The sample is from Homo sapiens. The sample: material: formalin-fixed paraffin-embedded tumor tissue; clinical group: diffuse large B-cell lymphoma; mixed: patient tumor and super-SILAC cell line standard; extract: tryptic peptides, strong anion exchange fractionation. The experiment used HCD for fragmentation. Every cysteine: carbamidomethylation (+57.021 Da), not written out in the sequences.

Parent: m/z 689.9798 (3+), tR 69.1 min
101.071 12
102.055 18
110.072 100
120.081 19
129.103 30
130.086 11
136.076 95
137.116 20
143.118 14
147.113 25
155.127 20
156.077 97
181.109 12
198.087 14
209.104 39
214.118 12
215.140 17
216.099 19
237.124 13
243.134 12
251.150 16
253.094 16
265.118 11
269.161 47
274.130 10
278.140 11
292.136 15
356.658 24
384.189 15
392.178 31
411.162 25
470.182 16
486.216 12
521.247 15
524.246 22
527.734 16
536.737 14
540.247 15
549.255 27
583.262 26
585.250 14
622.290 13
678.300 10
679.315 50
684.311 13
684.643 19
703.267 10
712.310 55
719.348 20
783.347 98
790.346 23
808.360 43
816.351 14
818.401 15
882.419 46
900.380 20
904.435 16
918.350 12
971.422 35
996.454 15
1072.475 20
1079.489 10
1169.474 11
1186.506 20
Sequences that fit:
1) HAM[+15.9949]NLEAVNTYEGTHDIH - almost certain
PTMs: oxidation on M3 | Calculated mass: 2066.9116 Da | Share of listed intensity explained: 83% | Protein: Glutaryl-CoA dehydrogenase, mitochondrial (GCDH, Q92947) | Residues: 403-420 | Organism: Homo sapiens | Neutral mass: 2066.918 Da | Stretches of unproven order: H1-A2, M3-N4
Ion assignments:
* 156.077 = y1
* 269.161 = y2
* 384.189 = y3
* 521.247 = y4
* 622.290 = y5
* 679.315 = y6
* 808.360 = y7
* 971.422 = y8
* 486.216 = y8^2
* 1072.475 = y9
* 536.737 = y9^2
* 1186.506 = y10
* 209.104 = b2
* 470.182 = b4
* 583.262 = b5
* 292.136 = b5^2
* 712.310 = b6
* 356.658 = b6^2
* 783.347 = b7
* 392.178 = b7^2
* 882.419 = b8
* 996.454 = b9
* 549.255 = b10^2
* 900.380 = b16^2
* 251.150 = y2-H2O
* 790.346 = y7-H2O
* 527.734 = y9-H2O^2
* 1169.474 = y10-NH3
* 585.250 = y10-NH3^2
* 719.348 = b7-CH4SO
* 1079.489 = b10-H2O
* 540.247 = b10-H2O^2
* 181.109 = a2
* 684.311 = precursor-NH3^3
* 198.087 = int(NT-H2O)
* 214.118 = int(VN)
* 215.140 = int(LE-CO)
* 216.099 = int(NT)
* 237.124 = int(TY-CO)
* 243.134 = int(LE)
* 253.094 = int(HD)
* 265.118 = int(TY)
* 411.162 = int(GTHD)
* 102.055 = imm E
* 110.072 = imm H
* 136.076 = imm Y
* 684.643 = precursor-NH3^3 iso1